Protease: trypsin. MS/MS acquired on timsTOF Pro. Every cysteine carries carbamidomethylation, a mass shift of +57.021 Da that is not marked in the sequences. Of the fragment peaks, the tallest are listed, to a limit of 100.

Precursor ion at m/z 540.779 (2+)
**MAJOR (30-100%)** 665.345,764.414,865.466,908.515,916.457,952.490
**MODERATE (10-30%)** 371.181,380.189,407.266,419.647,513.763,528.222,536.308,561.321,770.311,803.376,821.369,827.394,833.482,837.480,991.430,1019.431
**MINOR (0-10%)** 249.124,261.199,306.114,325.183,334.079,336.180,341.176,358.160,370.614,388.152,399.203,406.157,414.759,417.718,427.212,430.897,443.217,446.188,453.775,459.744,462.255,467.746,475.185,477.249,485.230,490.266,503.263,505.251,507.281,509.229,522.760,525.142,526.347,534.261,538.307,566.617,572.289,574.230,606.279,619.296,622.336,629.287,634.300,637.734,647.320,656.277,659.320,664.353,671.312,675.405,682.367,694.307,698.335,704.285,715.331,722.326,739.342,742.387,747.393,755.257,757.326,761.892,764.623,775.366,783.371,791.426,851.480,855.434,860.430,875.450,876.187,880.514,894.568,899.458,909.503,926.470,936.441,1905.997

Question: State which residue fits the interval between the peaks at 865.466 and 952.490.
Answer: Here the gap is 87.024, a match for serine (S) with its residue mass of 87.032.

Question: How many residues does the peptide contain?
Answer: 10 residues long.

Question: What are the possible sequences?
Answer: GASTVEEFIK (99%)

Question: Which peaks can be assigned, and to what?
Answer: 358.160 [internal VEE], 407.266 [y3], 467.746 [y8-18^2], 503.263 [y9-18^2], 536.308 [y4], 665.345 [y5], 747.393 [y6-17], 764.414 [y6], 821.369 [b8], 865.466 [y7], 952.490 [y8]

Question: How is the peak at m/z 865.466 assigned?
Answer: The m/z 865.466 peak is y7, meaning the last 7 residues (TVEEFIK), charge 1+.

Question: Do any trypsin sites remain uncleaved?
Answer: Missed cleavages: none.